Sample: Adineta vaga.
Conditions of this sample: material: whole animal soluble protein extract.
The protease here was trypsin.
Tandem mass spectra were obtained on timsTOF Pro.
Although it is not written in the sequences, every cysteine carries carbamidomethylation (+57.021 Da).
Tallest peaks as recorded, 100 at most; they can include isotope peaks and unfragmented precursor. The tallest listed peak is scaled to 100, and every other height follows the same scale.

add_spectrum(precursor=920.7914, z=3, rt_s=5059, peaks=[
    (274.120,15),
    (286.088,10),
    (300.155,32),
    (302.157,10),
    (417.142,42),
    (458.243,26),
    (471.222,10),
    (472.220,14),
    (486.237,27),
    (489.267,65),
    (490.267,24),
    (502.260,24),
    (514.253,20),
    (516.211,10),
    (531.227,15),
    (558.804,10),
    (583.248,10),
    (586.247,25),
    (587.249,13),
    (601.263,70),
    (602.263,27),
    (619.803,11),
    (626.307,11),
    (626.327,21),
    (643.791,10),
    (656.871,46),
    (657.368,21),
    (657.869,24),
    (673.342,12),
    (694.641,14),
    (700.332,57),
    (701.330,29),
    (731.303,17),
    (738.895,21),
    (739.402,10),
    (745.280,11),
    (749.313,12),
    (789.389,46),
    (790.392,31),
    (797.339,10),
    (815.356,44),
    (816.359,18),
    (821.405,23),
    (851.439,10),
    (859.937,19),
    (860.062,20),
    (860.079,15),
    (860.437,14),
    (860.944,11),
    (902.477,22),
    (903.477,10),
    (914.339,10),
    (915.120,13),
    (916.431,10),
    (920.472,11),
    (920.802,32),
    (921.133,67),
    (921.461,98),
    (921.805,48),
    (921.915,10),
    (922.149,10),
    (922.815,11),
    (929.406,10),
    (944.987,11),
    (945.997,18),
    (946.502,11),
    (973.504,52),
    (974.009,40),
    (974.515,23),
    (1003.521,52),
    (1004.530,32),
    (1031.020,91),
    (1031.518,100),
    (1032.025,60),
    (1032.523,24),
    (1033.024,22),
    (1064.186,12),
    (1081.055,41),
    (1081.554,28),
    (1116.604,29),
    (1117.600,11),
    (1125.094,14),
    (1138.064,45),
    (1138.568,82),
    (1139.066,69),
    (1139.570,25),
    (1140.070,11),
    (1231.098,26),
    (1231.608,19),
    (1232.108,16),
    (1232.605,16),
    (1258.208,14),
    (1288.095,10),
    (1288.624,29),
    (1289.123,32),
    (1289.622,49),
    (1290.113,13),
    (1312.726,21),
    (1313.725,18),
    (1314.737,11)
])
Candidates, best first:
#1 ALDWDVDGGLQDYPVITIYHPGTSK | very high, 99%
Formula: C126H186N30O40; Monoisotopic mass: 2759.3443 Da; Precursor error: +2.9 ppm; Matched intensity: 69%; Bonds covered: 16 of 24; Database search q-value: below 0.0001; Observed mass: 2759.352 Da
Matched peaks:
1031.518  y19++ isotope
1031.020  y19++
1138.568  y21++ isotope
601.263  b5
1139.066  y21++ 2nd isotope
489.267  y5
1032.025  y19++ 2nd isotope
700.332  b6
1003.521  y9
973.504  y18++
1289.622  y23++ 2nd isotope
789.389  y7
656.871  y12++
1138.064  y21++
815.356  b7
417.142  internal DWD
974.009  y18++ isotope
300.155  b3
1289.123  y23++ isotope
1004.530  y9 isotope
790.392  y7 isotope
701.330  b6 isotope
1116.604  y10
1288.624  y23++
486.237  b4
602.263  b5 isotope
458.243  a4
1231.098  y22++
1139.570  y21++ 3rd isotope
502.260  y9++
490.267  y5 isotope
657.869  y12++ 2nd isotope
1032.523  y19++ 3rd isotope
974.515  y18++ 2nd isotope
902.477  y8
1312.726  y12
657.368  y12++ isotope
626.327  y6
1231.608  y22++ isotope
859.937  y15++
816.359  b7 isotope
1313.725  y12 isotope
1232.605  y22++ 3rd isotope
1232.108  y22++ 2nd isotope
860.437  y15++ isotope
915.120  precursor-NH3+++
1290.113  y23++ 3rd isotope
1117.600  y10 isotope
1314.737  y12 2nd isotope
860.944  y15++ 2nd isotope
944.987  y17++
516.211  internal DWDV
583.248  b5-H2O
929.406  b9
558.804  y10++
903.477  y8 isotope
797.339  b7-H2O
851.439  y15-NH3++